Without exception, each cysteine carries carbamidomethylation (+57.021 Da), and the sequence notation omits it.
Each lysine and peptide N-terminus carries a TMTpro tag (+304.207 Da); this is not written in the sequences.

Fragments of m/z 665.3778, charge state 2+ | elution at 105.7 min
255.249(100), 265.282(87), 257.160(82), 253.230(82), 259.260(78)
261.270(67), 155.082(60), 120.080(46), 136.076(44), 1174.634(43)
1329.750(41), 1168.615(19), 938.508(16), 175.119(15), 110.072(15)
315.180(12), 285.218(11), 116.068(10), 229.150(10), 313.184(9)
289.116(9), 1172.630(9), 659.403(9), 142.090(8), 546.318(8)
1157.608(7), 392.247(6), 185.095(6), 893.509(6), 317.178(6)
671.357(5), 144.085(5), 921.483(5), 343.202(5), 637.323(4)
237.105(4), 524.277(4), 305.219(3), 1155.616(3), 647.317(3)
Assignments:
175.119: y1
524.277: y4
671.357: y5
938.508: y8
392.247: b1
546.318: b3
659.403: b4
893.509: b6
1155.616: b8
257.160: y2-NH3
921.483: y8-NH3
1329.750: precursor
120.080: Imm-F
136.076: Imm-Y
Candidate peptides: {"SPGIFSYVR": 0.99}
PTMs: only the fixed ones; Precursor mass error: -0.2 ppm; Bond coverage: 6 of 8; Peptide ends: one end was not made by the enzyme; Order not shown by the fragments: P2-G3, Y7-V8

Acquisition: The analysed material came from Cricetulus griseus. enzyme=trypsin. Run on timsTOF Pro.